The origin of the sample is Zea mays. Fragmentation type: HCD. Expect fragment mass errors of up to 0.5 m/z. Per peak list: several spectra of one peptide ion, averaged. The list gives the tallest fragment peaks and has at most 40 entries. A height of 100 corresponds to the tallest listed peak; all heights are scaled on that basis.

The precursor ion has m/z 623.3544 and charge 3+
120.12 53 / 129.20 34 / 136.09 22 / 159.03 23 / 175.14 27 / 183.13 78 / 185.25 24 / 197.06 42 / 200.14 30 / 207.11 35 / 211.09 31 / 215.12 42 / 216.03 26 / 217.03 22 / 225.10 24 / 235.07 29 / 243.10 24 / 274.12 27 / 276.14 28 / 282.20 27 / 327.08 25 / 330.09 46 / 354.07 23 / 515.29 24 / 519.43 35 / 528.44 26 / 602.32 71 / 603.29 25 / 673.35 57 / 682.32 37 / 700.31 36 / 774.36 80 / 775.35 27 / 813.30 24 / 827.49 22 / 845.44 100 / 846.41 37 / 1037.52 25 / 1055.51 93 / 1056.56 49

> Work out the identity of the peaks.
845.44 y8
1055.51 y10
774.36 y7
602.32 y5
673.35 y6
1056.56 y10 M+1
215.12 a2
846.41 y8 M+1
682.32 b6-H2O
700.31 b6
775.35 y7 M+1
175.14 y1
528.44 y10²⁺
603.29 y5 M+1
243.10 b2
813.30 b7 or y15²⁺
515.29 y4
225.10 b2-H2O
354.07 b3-H2O
827.49 y8-H2O

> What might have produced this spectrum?
  EIESQLLPIATASLNIR	near certain, 99%